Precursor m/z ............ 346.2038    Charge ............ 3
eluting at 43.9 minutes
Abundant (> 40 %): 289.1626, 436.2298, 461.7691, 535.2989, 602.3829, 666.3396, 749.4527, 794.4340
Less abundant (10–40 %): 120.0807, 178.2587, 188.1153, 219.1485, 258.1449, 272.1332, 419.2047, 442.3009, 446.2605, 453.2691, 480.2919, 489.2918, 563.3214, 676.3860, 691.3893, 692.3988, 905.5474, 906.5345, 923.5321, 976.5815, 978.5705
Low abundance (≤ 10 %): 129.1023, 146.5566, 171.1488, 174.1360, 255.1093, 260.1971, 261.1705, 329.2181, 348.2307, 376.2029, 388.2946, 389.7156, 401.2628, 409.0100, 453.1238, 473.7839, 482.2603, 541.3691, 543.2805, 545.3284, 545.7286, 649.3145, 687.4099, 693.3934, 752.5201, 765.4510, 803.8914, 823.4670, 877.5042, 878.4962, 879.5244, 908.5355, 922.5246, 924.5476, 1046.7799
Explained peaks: c7++ 461.7691, z6 749.4527, c2 289.1626, c6 794.4340, c4 535.2989, c3 436.2298, c5 666.3396, z5 602.3829, imm(F) 120.0807, b3 419.2047, b2 272.1332, z7 905.5474, y2 260.1971, c7 922.5246, b2-NH3 255.1093, y3 388.2946, b5 649.3145
Peptide: DRFVMKKL [secure]
Chemical formula: C47H81N13O11S
Calculated mass: 1035.5899 Da
Share of listed intensity explained: 59%
Cleavages seen: 7 of 7
Protein match: Transferrin receptor protein 1 (TFRC, P02786)
Organism: Homo sapiens
Residues the ladder does not order: none

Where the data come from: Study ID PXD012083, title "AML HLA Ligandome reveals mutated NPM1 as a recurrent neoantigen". The sample under study is from Homo sapiens. Sample details: clinical group: acute myeloid leukemia; extract: HLA-bound peptides (immunoprecipitation). The analysis was done without digesting the sample with a protease. Precursors were fragmented using EThcD.